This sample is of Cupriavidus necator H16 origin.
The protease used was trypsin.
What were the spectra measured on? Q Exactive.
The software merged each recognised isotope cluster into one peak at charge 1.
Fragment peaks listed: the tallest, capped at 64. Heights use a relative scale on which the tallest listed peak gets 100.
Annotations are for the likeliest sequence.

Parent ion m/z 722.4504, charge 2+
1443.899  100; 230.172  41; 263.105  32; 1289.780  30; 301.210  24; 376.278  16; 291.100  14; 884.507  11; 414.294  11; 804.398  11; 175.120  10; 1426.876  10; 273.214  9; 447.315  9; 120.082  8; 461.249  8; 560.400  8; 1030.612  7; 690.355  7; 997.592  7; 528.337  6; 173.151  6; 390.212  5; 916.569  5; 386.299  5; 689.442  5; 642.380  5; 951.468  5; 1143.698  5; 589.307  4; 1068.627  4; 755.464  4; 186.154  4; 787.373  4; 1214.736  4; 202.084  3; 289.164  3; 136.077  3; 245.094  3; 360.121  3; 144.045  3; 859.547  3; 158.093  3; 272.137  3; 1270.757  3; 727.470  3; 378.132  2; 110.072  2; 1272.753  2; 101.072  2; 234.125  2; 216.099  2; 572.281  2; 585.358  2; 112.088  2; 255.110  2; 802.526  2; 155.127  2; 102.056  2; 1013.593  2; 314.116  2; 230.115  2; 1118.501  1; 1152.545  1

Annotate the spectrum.
  1443.899 precursor
  230.172 tag ion
  301.210 b1
  376.278 y1
  884.507 b7
  414.294 b2
  273.214 a1
  447.315 y2
  560.400 y3
  1030.612 y8
  997.592 b8
  528.337 b3
  916.569 y7
  386.299 a2
  689.442 y4
  642.380 b5
  1143.698 y9
  1068.627 b9
  755.464 b6
  859.547 y6
  727.470 a6
  585.358 b4
  802.526 y5
  102.056 imm(E)
  1013.593 y8-17

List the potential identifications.
  (tmt)-AINGGLELAK(tmt): high

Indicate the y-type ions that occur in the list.
y1, y2, y3, y4, y5, y6, y7, y8 and y9.

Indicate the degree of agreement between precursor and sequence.
m/z calculated: 722.4504. Resulting error: 0.0 ppm.